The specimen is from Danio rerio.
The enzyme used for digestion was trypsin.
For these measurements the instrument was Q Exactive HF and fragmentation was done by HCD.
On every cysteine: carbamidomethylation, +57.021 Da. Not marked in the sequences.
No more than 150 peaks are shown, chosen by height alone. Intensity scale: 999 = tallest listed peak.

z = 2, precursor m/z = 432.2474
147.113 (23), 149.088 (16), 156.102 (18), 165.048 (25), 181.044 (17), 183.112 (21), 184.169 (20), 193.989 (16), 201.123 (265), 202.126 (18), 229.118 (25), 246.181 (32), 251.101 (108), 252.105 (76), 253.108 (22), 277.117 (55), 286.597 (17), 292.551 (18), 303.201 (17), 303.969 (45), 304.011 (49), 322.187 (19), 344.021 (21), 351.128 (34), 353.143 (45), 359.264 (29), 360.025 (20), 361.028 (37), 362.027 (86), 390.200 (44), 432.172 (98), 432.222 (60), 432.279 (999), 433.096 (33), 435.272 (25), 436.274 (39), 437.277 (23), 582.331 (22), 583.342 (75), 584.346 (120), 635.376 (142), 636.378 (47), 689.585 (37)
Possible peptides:
- DIFELVK (prob. 90%)
Formula: C41H66N8O12; Calculated monoisotopic mass: 862.4800 Da; Explained intensity: 21%; Bond coverage: 4 of 6; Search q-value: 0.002; Observed mass: 862.480 Da; Stretches of unproven order: D1-I2, F3-E4
Assigned peaks: y1 at 147.11 | y2 at 246.18 | y3 at 359.26 | y5 at 635.38 | b2 at 229.12 | a2 at 201.12 | internal IFE at 390.20 | a2 iso1 at 202.13 | y5 iso1 at 636.38